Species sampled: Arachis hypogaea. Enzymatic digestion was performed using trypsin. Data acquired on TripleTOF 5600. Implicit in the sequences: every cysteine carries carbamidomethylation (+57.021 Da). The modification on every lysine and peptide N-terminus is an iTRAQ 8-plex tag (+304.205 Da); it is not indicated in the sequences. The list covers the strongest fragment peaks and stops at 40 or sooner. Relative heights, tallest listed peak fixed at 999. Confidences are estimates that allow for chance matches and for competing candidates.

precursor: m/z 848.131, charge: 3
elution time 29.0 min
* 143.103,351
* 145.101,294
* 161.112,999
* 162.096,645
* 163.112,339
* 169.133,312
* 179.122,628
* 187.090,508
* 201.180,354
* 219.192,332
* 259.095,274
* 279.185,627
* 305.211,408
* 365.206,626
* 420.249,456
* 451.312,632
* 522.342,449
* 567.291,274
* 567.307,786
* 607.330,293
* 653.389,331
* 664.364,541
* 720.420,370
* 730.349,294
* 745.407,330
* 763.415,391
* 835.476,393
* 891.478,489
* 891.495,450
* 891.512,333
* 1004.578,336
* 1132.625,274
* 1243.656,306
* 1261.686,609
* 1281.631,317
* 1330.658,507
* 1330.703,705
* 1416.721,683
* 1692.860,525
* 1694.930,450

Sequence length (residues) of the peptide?
The peptide has 17 residues.

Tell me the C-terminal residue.
K = lysine.

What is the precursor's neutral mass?
2541.371 Da = 3 × (m/z − 1.00728).

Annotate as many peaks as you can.
m/z 451.312: y1
m/z 653.389: y3
m/z 567.307: b2
m/z 664.364: b3
m/z 763.415: b4
m/z 891.495: b5
m/z 1004.578: b6
m/z 1132.625: b7
m/z 1261.686: b8
m/z 745.407: b4-H2O
m/z 1243.656: b8-H2O
m/z 305.211: whole tag

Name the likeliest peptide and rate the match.
1. DFPVQLQEPVSESEMAK (very strong, 99%)